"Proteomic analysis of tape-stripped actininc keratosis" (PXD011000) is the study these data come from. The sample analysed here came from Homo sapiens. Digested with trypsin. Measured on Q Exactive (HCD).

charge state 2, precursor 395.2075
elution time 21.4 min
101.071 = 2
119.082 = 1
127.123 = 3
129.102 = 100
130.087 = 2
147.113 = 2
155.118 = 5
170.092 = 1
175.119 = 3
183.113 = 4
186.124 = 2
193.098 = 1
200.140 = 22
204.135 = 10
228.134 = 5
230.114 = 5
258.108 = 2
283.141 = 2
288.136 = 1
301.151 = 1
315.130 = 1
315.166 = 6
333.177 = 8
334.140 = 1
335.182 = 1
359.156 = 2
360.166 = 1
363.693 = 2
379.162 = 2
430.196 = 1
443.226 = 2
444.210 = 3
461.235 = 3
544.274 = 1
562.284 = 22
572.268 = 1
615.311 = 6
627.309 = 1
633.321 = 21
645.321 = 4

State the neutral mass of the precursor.
That works out to 788.400 Da: (m/z − 1.00728) × 2.

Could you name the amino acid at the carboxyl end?
K, that is, lysine.

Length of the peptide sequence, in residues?
7 residues in total.

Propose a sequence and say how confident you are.
#1 (cam)-VATQEGK (85%)
#2 another sequence or form (15%)

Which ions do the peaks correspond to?
101.071  imm. Q
129.102  a1
130.087  y1-NH3
147.113  y1
186.124  y2-H2O
200.140  a2
204.135  y2
228.134  b2
230.114  internal-TQ
258.108  internal-QE
283.141  internal-ATQ-H2O
301.151  internal-ATQ
315.130  internal-QEG
315.166  y3-H2O
333.177  y3
359.156  internal-TQE
430.196  internal-ATQE
443.226  y4-H2O
444.210  y4-NH3
461.235  y4
544.274  y5-H2O
562.284  y5
615.311  y6-H2O
633.321  y6

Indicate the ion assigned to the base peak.
The ion at m/z 129.102 is a1, corresponding to the first residue (V), charge 1+, minus CO.